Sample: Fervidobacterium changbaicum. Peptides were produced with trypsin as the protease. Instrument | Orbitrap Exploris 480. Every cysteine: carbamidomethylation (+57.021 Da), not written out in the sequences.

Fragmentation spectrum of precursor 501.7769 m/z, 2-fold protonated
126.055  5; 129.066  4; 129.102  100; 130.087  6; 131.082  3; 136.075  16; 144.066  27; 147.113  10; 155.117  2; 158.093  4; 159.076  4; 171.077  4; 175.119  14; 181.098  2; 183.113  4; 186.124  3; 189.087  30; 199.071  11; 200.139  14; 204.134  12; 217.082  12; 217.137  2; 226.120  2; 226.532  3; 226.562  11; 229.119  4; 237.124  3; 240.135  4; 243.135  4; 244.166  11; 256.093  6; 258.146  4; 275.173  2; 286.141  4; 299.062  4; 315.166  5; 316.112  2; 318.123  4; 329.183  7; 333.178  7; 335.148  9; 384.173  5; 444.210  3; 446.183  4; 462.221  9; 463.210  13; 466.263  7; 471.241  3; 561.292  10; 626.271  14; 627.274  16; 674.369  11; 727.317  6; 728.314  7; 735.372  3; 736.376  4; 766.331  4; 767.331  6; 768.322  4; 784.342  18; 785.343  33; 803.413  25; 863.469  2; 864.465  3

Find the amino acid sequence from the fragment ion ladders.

Precursor neutral mass is 1001.539 Da (m/z 501.7769, charge state 2+).

Take water plus a proton (19.018) as the start and read the y series from the C-terminus:
y1 147.113: +128.095 = K
y2 204.134: +57.021 = G
y3 333.178: +129.044 = E
y4 462.221: +129.043 = E
y5 561.292: +99.071 = V
y6 674.369: +113.077 = L/I
y7 803.413: +129.044 = E
Beyond the last y ion, up to the whole peptide (MH+): 199.13 = tentatively A + K, order unknown

With a proton (1.007) as the starting point, the b ladder from the N-terminus reads:
b2 200.139: +199.132 = tentatively A + K, order unknown
b3 329.183: +129.044 = E

That gives [199.132]ELVEEGK; these steps do not settle the rest. Any L could be I.

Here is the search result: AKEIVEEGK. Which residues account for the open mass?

199.132 Da is AK, whose residues add up to 199.132.
Whole peptide: calculated 1001.539 Da, measured 1001.539.

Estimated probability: 99%
Marked peaks: 129.102 [y1-H2O] | 130.087 [y1-NH3] | 147.113 [y1] | 183.113 [b2-NH3] | 186.124 [y2-H2O] | 200.139 [b2] | 204.134 [y2] | 315.166 [y3-H2O] | 316.112 [internal EEG] | 329.183 [b3] | 333.178 [y3] | 444.210 [y4-H2O] | 462.221 [y4] | 466.263 [y8 2+] | 561.292 [y5] | 674.369 [y6] | 803.413 [y7]